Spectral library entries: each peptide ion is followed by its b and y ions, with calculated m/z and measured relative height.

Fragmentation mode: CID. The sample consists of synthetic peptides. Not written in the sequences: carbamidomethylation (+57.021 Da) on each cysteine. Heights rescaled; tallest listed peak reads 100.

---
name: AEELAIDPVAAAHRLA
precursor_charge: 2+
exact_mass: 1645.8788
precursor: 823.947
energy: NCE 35
peakList:
  330.130: 6  # b3
  359.240: 4  # y3
  443.214: 9  # b4
  453.269: 6  # y9(2+)
  496.299: 8  # y4
  514.251: 22  # b5
  567.325: 35  # y11(2+)
  567.336: 35  # y5
  602.844: 32  # y12(2+)
  627.335: 15  # b6
  638.373: 21  # y6
  659.385: 8  # y13(2+)
  709.410: 19  # y7
  722.881: 22  # b14(2+)
  723.907: 13  # y14(2+)
  742.362: 22  # b7
  779.423: 100  # b15(2+)
  788.428: 98  # y15(2+)
  808.479: 10  # y8
  839.415: 3  # b8
  905.532: 94  # y9
  938.483: 7  # b9
  1009.520: 7  # b10
  1020.559: 40  # y10
  1080.557: 6  # b11
  1133.643: 25  # y11
  1151.594: 2  # b12
  1204.680: 9  # y12
  1288.653: 3  # b13
  1317.764: 1  # y13
  1444.754: 1  # b14

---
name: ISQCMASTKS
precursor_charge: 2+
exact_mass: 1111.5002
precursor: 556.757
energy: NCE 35
peakList:
  201.123: 8  # b2
  234.145: 9  # y2
  247.134: 1  # y5(2+)
  329.182: 3  # b3
  335.193: 10  # y3
  422.225: 40  # y4
  456.699: 54  # y8(2+)
  489.213: 15  # b4
  493.262: 19  # y5
  500.215: 14  # y9(2+)
  504.236: 46  # b9(2+)
  620.253: 30  # b5
  624.302: 14  # y6
  691.290: 100  # b6
  778.322: 9  # b7
  784.333: 37  # y7
  879.370: 23  # b8
  912.391: 31  # y8
  999.423: 19  # y9
  1007.465: 2  # b9

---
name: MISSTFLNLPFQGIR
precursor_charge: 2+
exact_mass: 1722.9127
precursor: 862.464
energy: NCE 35
peakList:
  288.203: 1  # y2
  332.164: 2  # b3
  345.224: 7  # y3
  415.748: 1  # y7(2+)
  419.196: 1  # b4
  473.283: 4  # y4
  520.244: 3  # b5
  529.311: 2  # y9(2+)
  620.352: 3  # y5
  653.369: 1  # y11(2+)
  667.312: 7  # b6
  717.404: 100  # y6
  740.401: 7  # y13(2+)
  780.396: 6  # b7
  830.488: 30  # y7
  894.439: 8  # b8
  944.531: 23  # y8
  1007.523: 35  # b9
  1057.615: 19  # y9
  1104.576: 1  # b10
  1204.684: 12  # y10
  1251.644: 4  # b11
  1305.731: 3  # y11
  1379.703: 4  # b12
  1392.763: 3  # y12
  1436.724: 1  # b13
  1479.795: 3  # y13
  1549.808: 5  # b14

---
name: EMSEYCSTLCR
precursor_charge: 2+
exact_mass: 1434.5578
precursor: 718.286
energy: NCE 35
peakList:
  261.090: 3  # b2
  318.660: 1  # y5(2+)
  335.150: 39  # y2
  348.122: 3  # b3
  448.234: 42  # y3
  477.165: 8  # b4
  480.207: 10  # y7(2+)
  544.729: 4  # y8(2+)
  549.281: 35  # y4
  588.245: 32  # y9(2+)
  636.313: 68  # y5
  640.228: 15  # b5
  653.765: 9  # y10(2+)
  796.344: 100  # y6
  800.259: 7  # b6
  887.291: 3  # b7
  959.407: 85  # y7
  988.339: 4  # b8
  1088.450: 16  # y8
  1101.423: 4  # b9
  1175.482: 34  # y9
  1261.453: 6  # b10
  1306.522: 1  # y10

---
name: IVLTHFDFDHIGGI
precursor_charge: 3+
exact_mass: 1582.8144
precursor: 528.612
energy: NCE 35
peakList:
  189.123: 1  # y2
  213.160: 19  # b2
  246.145: 1  # y3
  282.679: 1  # b5(2+)
  306.161: 1  # y6(2+)
  326.244: 1  # b3
  356.213: 1  # b6(2+)
  359.229: 1  # y4
  379.695: 1  # y7(2+)
  413.727: 1  # b7(2+)
  427.292: 1  # b4
  437.209: 1  # y8(2+)
  487.261: 1  # b8(2+)
  496.288: 1  # y5
  544.774: 1  # b9(2+)
  564.350: 3  # b5
  579.272: 9  # y10(2+)
  611.315: 1  # y6
  613.304: 4  # b10(2+)
  669.846: 2  # b11(2+)
  686.338: 100  # y12(2+)
  698.356: 2  # b12(2+)
  711.419: 1  # b6
  726.867: 6  # b13(2+)
  735.872: 26  # y13(2+)
  758.383: 3  # y7
  826.446: 1  # b7
  873.410: 2  # y8
  973.514: 1  # b8
  1020.479: 2  # y9
  1088.541: 1  # b9
  1157.537: 1  # y10
  1225.600: 1  # b10
  1258.585: 1  # y11

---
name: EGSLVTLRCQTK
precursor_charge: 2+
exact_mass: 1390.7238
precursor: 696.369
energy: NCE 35
peakList:
  248.160: 6  # y2
  274.103: 6  # b3
  376.219: 1  # y3
  387.187: 5  # b4
  403.221: 1  # y6(2+)
  428.748: 1  # b8(2+)
  453.745: 8  # y7(2+)
  486.256: 3  # b5
  503.279: 10  # y8(2+)
  508.763: 1  # b9(2+)
  536.250: 15  # y4
  559.821: 15  # y9(2+)
  572.793: 1  # b10(2+)
  587.304: 1  # b6
  603.337: 15  # y10(2+)
  623.316: 7  # b11(2+)
  631.848: 59  # y11(2+)
  692.351: 1  # y5
  700.388: 1  # b7
  805.435: 25  # y6
  856.489: 15  # b8
  906.483: 100  # y7
  1005.551: 31  # y8
  1016.519: 6  # b9
  1118.635: 3  # y9
  1144.578: 19  # b10
  1205.667: 1  # y10
  1245.626: 15  # b11
  1262.688: 1  # y11

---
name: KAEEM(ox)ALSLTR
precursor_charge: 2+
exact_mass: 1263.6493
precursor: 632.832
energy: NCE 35
peakList:
  200.139: 7  # b2
  276.167: 10  # y2
  295.187: 2  # y5(2+)
  303.134: 1  # b5(2+)
  329.182: 13  # b3
  389.251: 15  # y3
  395.194: 3  # b7(2+)
  404.223: 1  # y7(2+)
  458.225: 18  # b4
  468.745: 2  # y8(2+)
  476.283: 72  # y4
  495.252: 1  # b9(2+)
  533.266: 1  # y9(2+)
  545.776: 2  # b10(2+)
  568.784: 10  # y10(2+)
  589.367: 36  # y5
  605.260: 12  # b5
  660.404: 43  # y6
  676.297: 9  # b6
  789.381: 23  # b7
  807.439: 56  # y7
  876.413: 10  # b8
  936.482: 45  # y8
  989.497: 13  # b9
  1065.525: 63  # y9
  1090.545: 15  # b10
  1136.562: 100  # y10

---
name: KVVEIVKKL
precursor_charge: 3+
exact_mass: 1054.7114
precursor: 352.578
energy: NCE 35
peakList:
  132.102: 4  # y1
  194.650: 1  # y3(2+)
  228.171: 1  # b2
  244.184: 6  # y4(2+)
  260.197: 5  # y2
  300.726: 73  # y5(2+)
  327.239: 1  # b3
  334.721: 2  # b6(2+)
  365.247: 2  # y6(2+)
  388.292: 12  # y3
  414.781: 52  # y7(2+)
  456.282: 15  # b4
  462.816: 11  # b8(2+)
  464.315: 100  # y8(2+)
  487.360: 13  # y4
  569.366: 4  # b5
  600.444: 3  # y5
  668.434: 1  # b6
  729.487: 5  # y6
  796.529: 2  # b7
  828.555: 1  # y7

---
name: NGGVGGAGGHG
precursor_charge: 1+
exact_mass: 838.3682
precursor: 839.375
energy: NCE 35
peakList:
  270.120: 2  # y3
  327.141: 7  # y4
  398.178: 4  # y5
  442.204: 1  # b6
  455.200: 5  # y6
  512.221: 14  # y7
  513.242: 1  # b7
  611.290: 19  # y8
  627.284: 2  # b9
  668.311: 11  # y9
  725.333: 11  # y10
  764.343: 100  # b10

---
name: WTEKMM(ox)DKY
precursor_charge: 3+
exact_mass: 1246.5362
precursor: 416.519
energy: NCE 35
peakList:
  182.081: 14  # y1
  213.105: 1  # y3(2+)
  273.140: 1  # b4(2+)
  286.623: 1  # y4(2+)
  288.134: 13  # b2
  310.176: 7  # y2
  338.660: 3  # b5(2+)
  352.143: 11  # y5(2+)
  412.177: 1  # b6(2+)
  416.191: 3  # y6(2+)
  417.177: 1  # b3
  425.203: 6  # y3
  469.691: 1  # b7(2+)
  480.712: 85  # y7(2+)
  531.236: 100  # y8(2+)
  545.272: 1  # b4
  572.238: 4  # y4
  676.312: 1  # b5
  703.279: 2  # y5
  831.374: 1  # y6
  938.375: 1  # b7

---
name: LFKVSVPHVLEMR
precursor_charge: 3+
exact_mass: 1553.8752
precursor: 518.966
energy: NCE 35
peakList:
  153.583: 1  # y2(2+)
  175.119: 8  # y1
  195.131: 1  # b3(2+)
  218.105: 1  # y3(2+)
  261.160: 14  # b2
  274.647: 1  # y4(2+)
  288.181: 3  # b5(2+)
  306.159: 43  # y2
  337.715: 2  # b6(2+)
  386.242: 7  # b7(2+)
  389.255: 10  # b3
  435.202: 9  # y3
  441.237: 69  # y7(2+)
  454.771: 58  # b8(2+)
  488.323: 33  # b4
  490.771: 47  # y8(2+)
  504.305: 41  # b9(2+)
  534.287: 23  # y9(2+)
  548.286: 41  # y4
  560.847: 8  # b10(2+)
  575.355: 4  # b5
  583.821: 83  # y10(2+)
  625.369: 36  # b11(2+)
  647.869: 100  # y11(2+)
  674.424: 12  # b6
  690.889: 5  # b12(2+)
  721.403: 21  # y12(2+)
  771.476: 4  # b7
  784.413: 6  # y6
  881.466: 19  # y7
  908.535: 6  # b8
  980.535: 1  # y8
  1067.567: 2  # y9
  1120.688: 1  # b10
  1166.635: 1  # y10

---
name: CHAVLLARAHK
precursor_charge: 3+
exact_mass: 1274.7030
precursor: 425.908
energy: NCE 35
peakList:
  147.113: 7  # y1
  185.071: 1  # b3(2+)
  256.159: 1  # y4(2+)
  284.172: 2  # y2
  291.677: 2  # y5(2+)
  298.097: 44  # b2
  347.689: 1  # b6(2+)
  348.219: 3  # y6(2+)
  355.209: 1  # y3
  369.134: 12  # b3
  383.207: 6  # b7(2+)
  404.761: 8  # y7(2+)
  454.295: 10  # y8(2+)
  461.258: 4  # b8(2+)
  468.202: 8  # b4
  489.814: 52  # y9(2+)
  496.777: 12  # b9(2+)
  511.310: 2  # y4
  558.343: 13  # y10(2+)
  565.306: 100  # b10(2+)
  581.286: 16  # b5
  582.347: 15  # y5
  694.370: 3  # b6
  695.431: 4  # y6
  765.408: 1  # b7
  808.515: 1  # y7
  907.584: 1  # y8
  921.509: 1  # b8
  992.546: 4  # b9

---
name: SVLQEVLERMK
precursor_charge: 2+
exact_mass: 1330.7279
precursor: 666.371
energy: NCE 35
peakList:
  278.153: 9  # y2
  300.192: 9  # b3
  388.228: 1  # y6(2+)
  428.250: 7  # b4
  434.254: 48  # y3
  516.779: 29  # y8(2+)
  527.798: 17  # b9(2+)
  557.293: 18  # b5
  563.297: 43  # y4
  573.321: 100  # y9(2+)
  593.318: 7  # b10(2+)
  622.855: 13  # y10(2+)
  676.381: 56  # y5
  769.445: 6  # b7
  775.449: 62  # y6
  898.488: 8  # b8
  904.492: 76  # y7
  1032.551: 38  # y8
  1054.589: 32  # b9
  1145.635: 19  # y9
  1185.630: 23  # b10

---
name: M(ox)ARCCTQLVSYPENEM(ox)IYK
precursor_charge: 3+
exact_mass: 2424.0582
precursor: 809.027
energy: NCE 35
peakList:
  268.109: 1  # b4(2+)
  310.176: 2  # y2
  348.125: 1  # b5(2+)
  350.173: 1  # y5(2+)
  375.181: 1  # b3
  398.649: 1  # b6(2+)
  407.194: 1  # y6(2+)
  423.260: 1  # y3
  462.678: 3  # b7(2+)
  471.715: 2  # y7(2+)
  519.220: 16  # b8(2+)
  520.242: 34  # y8(2+)
  535.212: 1  # b4
  568.754: 37  # b9(2+)
  570.296: 4  # y4
  601.774: 9  # y9(2+)
  612.270: 16  # b10(2+)
  645.290: 8  # y10(2+)
  693.802: 24  # b11(2+)
  694.824: 7  # y11(2+)
  695.242: 7  # b5
  699.338: 2  # y5
  742.328: 3  # b12(2+)
  751.366: 5  # y12(2+)
  813.381: 1  # y6
  865.919: 1  # y14(2+)
  924.348: 4  # b7
  928.392: 2  # b15(2+)
  942.424: 4  # y7
  945.934: 1  # y15(2+)
  1001.910: 1  # b16(2+)
  1025.950: 1  # y16(2+)
  1037.432: 5  # b8
  1039.476: 100  # y8
  1104.000: 1  # y17(2+)
  1136.501: 9  # b9
  1139.984: 5  # b18(2+)
  1202.540: 15  # y9
  1223.533: 4  # b10
  1289.572: 26  # y10
  1386.596: 9  # b11
  1388.640: 4  # y11